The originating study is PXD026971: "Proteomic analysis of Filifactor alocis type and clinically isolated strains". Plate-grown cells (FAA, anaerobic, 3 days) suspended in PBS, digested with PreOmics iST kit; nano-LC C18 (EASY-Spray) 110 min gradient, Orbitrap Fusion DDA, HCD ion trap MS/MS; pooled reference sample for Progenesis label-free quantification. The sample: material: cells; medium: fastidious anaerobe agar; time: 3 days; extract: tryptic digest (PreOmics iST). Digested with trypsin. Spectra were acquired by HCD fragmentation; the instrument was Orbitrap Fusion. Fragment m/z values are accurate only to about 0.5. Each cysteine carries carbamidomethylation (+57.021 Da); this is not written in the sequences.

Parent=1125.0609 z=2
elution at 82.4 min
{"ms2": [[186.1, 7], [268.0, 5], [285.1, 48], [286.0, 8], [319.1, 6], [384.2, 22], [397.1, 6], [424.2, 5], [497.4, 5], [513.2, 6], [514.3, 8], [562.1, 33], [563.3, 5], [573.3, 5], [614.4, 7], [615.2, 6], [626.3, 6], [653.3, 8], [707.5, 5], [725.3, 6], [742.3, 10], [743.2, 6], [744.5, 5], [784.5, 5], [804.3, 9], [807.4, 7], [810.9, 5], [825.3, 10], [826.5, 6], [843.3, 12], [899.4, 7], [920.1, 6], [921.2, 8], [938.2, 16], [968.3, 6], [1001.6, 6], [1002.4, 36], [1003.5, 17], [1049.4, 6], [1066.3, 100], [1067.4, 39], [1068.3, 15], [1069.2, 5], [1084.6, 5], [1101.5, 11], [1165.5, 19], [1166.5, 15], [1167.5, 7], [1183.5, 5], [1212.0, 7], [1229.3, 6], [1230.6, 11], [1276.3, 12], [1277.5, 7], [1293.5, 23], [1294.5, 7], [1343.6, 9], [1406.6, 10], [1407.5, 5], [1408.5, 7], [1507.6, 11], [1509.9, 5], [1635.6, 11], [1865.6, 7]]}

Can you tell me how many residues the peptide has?
The peptide has 21 residues.

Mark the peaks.
ion	m/z
b_2	186.1
b_3-17	268.0
b_3	285.1
y_3	319.1
b_4	384.2
b_5	513.2
y_5	562.1
y_5 M+1	563.3
b_6	614.4
b_7-18	653.3
b_8-17	725.3
b_8	742.3
y_7-18	804.3
b_9-18	825.3
b_9	843.3
y_9-17	1049.4
y_9	1066.3
y_9 M+1	1067.4
b_11	1084.6
y_10	1165.5
b_12	1183.5
y_11	1293.5
y_11 M+1	1294.5
y_12	1406.6
y_12 M+1	1407.5
y_13	1507.6
y_15	1635.6

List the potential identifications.
NAVVETGATIQVPM(ox)FINEGDK, high

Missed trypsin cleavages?
Missed cleavages: none.

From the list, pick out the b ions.
b2, b3, b4, b5, b6, b8, b9, b11 and b12.